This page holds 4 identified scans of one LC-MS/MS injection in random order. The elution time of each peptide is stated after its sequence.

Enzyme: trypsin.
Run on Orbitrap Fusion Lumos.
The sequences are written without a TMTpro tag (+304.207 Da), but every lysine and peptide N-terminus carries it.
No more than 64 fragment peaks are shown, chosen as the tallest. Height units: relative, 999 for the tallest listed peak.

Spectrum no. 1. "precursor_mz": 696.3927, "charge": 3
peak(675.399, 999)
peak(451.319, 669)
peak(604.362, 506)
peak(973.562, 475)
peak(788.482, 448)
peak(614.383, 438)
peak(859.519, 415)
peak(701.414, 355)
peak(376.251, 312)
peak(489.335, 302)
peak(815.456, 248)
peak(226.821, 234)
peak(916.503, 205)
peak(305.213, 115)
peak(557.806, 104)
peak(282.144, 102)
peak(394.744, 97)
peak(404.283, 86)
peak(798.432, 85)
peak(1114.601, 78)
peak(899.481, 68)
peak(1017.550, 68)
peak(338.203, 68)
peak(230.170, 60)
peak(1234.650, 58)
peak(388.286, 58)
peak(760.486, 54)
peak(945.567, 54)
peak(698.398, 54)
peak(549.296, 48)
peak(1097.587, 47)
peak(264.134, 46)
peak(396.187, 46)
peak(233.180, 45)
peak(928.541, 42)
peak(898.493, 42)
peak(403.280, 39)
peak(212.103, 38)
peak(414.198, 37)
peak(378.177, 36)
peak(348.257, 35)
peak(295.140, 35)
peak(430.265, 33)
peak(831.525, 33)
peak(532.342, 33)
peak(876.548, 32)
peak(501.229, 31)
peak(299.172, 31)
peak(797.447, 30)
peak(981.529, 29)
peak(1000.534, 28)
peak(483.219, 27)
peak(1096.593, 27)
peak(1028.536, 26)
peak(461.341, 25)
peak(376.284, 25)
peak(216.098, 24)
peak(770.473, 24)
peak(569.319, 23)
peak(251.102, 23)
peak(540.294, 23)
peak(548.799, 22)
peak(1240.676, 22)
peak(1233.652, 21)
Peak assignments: int NP (212.103), int TN (216.098), int SY (251.102), int LAN (299.172), tag ion (305.213), a1 (348.257), b1 (376.251), int NPTT (414.198), y1 (451.319), a2 (461.341), b2 (489.335), int PTTNS (501.229), y7-H2O²⁺ (548.799), y7-NH3²⁺ (549.296), y7²⁺ (557.806), b3 (604.362), y2 (614.383), b4 (675.399), y3 (701.414), a5 (760.486), b5-H2O (770.473), b5 (788.482), y4-H2O (797.447), y4-NH3 (798.432), y4 (815.456), a6 (831.525), b6 (859.519), y5-H2O (898.493), y5-NH3 (899.481), y5 (916.503), a7 (945.567), b7 (973.562), y6-NH3 (1000.534), y6 (1017.550), y7-H2O (1096.593), y7-NH3 (1097.587), y7 (1114.601)
Leading candidate: AIN(deam)ALANPTTNSYK
Estimated confidence: near certain, 99%
Other contenders: none in contention
Retention time: 62.0 min

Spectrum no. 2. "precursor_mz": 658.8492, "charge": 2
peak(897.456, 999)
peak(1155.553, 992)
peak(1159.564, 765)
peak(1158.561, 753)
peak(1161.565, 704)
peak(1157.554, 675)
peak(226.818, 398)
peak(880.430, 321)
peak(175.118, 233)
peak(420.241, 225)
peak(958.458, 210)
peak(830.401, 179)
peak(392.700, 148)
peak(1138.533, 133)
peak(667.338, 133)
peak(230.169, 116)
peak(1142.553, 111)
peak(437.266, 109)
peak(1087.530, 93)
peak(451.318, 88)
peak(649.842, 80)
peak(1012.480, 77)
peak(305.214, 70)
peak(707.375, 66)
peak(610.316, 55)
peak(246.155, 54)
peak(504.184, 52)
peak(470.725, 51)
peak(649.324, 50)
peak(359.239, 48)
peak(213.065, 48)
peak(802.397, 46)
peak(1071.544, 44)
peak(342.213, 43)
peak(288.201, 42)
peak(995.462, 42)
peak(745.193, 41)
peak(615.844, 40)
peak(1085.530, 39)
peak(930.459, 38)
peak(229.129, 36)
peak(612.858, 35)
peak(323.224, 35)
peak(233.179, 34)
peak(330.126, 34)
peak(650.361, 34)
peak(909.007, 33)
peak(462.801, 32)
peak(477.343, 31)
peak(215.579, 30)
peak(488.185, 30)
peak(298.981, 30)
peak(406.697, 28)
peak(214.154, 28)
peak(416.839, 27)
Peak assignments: y1 (175.118), y2-NH3 (229.129), y2 (246.155), tag ion (305.214), y3-NH3 (342.213), y3 (359.239), b1 (420.241), b2 (610.316), b3-H2O (649.324), precursor-H2O²⁺ (649.842), y5 (650.361), b3 (667.338), y6 (707.375), b4 (830.401), y7-NH3 (880.430), y7 (897.456), a5 (930.459), b5 (958.458), b6 (1071.544)
Leading candidate: DW(kyn)GYQLAR
Estimated confidence: very likely, 90%
Other contenders: none in contention
Retention time: 58.9 min

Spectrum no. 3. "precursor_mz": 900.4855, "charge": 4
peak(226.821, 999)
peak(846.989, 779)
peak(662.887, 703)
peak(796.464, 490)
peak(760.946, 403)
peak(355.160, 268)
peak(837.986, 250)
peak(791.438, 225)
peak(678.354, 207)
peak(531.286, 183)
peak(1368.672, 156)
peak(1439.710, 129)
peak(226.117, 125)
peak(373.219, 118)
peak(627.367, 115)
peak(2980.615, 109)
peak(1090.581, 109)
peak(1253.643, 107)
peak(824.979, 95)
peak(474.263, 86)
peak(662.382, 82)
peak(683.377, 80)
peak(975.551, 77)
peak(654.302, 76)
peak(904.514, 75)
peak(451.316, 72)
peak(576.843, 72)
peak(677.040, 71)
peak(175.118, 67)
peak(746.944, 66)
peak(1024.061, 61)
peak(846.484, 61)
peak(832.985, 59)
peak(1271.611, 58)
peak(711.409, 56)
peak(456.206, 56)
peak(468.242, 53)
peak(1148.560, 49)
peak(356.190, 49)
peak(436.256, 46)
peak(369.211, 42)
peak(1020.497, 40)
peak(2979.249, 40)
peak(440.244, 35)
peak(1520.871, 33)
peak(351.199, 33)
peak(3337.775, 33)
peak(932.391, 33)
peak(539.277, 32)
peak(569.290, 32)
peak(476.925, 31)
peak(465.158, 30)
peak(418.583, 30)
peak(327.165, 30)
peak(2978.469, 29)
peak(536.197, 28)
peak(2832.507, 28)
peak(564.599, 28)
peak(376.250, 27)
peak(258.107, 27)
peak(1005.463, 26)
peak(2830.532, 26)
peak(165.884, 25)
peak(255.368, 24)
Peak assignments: y1 (175.118), int PQ (226.117), int QE (258.107), int TPQ (327.165), int PQE (355.160), y3-NH3 (356.190), int TAPV (369.211), y3 (373.219), b1 (376.250), int TPQE (456.206), int ADYD (465.158), int PQEL (468.242), y4 (474.263), y5 (531.286), int PQELA (539.277), b6²⁺ (576.843), b7²⁺ (627.367), int PQELAD (654.302), b8²⁺ (662.887), y6 (678.354), b9²⁺ (711.409), b10²⁺ (760.946), y7 (791.438), b11²⁺ (796.464), b12-H2O²⁺ (837.986), b12²⁺ (846.989), y8 (904.514), y9 (975.551), b15²⁺ (1024.061), y10 (1090.581), y11 (1253.643), y12 (1368.672), y13 (1439.710), b10 (1520.871)
Leading candidate: AGGKTQ(deam)TAPVATPQELADYDAIIFGTPTR
Estimated confidence: very likely, 90%
Other contenders: none in contention
Retention time: 85.2 min

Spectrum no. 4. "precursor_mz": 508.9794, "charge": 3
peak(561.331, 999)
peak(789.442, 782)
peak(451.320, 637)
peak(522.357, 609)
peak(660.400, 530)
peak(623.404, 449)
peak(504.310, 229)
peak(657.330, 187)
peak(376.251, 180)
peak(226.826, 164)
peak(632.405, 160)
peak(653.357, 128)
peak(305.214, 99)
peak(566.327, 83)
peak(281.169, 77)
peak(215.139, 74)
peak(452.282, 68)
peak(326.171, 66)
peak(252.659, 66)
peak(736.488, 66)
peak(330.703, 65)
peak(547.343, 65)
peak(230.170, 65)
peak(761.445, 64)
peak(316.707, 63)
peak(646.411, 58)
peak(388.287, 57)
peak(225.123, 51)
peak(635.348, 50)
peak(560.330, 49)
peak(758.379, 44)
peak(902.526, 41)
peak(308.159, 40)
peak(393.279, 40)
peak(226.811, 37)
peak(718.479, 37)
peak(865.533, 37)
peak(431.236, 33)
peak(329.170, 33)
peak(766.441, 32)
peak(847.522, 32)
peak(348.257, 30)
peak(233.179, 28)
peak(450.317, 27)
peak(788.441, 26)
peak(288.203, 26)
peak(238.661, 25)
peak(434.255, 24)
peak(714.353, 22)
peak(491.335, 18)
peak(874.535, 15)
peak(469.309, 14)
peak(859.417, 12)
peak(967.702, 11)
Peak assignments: int LT (215.139), tag ion (305.214), a1 (348.257), b1 (376.251), y1 (451.320), b2 (504.310), y2 (522.357), b3 (561.331), y3 (623.404), a4 (632.405), b4 (660.400), y4-H2O (718.479), y4 (736.488), a5 (761.445), b5 (789.442), y5-H2O (847.522), y5 (865.533), a6 (874.535), b6 (902.526)
Leading candidate: AQGVQ(deam)LTAK
Estimated confidence: near certain, 99%
Other contenders: none in contention
Retention time: 53.9 min